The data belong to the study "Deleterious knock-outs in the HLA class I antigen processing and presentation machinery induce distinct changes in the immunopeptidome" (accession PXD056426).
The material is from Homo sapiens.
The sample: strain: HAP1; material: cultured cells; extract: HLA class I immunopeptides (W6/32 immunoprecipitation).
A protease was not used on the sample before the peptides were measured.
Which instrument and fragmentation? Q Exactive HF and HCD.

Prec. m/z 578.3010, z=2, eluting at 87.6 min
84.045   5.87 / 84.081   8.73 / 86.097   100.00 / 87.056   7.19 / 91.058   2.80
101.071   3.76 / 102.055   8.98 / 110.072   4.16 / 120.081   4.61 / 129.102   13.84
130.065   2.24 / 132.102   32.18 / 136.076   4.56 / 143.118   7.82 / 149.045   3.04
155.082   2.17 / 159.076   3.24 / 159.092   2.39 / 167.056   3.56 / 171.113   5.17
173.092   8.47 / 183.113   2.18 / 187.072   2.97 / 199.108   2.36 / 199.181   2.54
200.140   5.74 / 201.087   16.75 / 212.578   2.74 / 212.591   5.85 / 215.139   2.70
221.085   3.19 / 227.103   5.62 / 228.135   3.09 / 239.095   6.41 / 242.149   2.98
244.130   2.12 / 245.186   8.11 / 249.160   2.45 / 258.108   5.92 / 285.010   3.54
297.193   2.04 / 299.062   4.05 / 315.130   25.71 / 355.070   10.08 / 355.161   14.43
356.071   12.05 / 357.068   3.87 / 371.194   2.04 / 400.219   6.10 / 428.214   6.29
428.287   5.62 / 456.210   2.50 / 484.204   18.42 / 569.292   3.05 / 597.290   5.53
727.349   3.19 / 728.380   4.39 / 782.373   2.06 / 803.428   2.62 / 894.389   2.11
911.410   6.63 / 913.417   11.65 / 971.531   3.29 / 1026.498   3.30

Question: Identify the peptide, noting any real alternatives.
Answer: AENLPEQEIL
Probability: 0.99

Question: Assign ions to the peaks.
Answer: E-H2O immonium 84.045, L/I immonium 86.097, N immonium 87.056, Q immonium 101.071, E immonium 102.055, y1+ 132.102, a2+ 173.092, PE-CO internal 199.108, NL-CO internal 200.140, b2+ 201.087, PE internal 227.103, NL internal 228.135, y2+ 245.186, EQ internal 258.108, b3+ 315.130, PEQ internal 355.161, QEI internal 371.194, a4+ 400.219, b4+ 428.214, PEQE internal 484.204, precursor-H2O++ 569.292, PEQEI internal 597.290, y6+ 728.380, b7+ 782.373, b8-NH3+ 894.389, b8+ 911.410

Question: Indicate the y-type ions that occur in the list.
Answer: y1, y2 and y6.

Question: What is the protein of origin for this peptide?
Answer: Cytoplasmic dynein 1 heavy chain 1 (DYNC1H1, Q14204), residues 2128 to 2137.

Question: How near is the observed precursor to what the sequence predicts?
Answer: Taking 578.2982 as the calculated m/z, the error equals +4.8 ppm.

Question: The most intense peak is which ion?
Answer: The ion L/I immonium gives the peak at m/z 86.097; it corresponds to the immonium ion of leucine or isoleucine.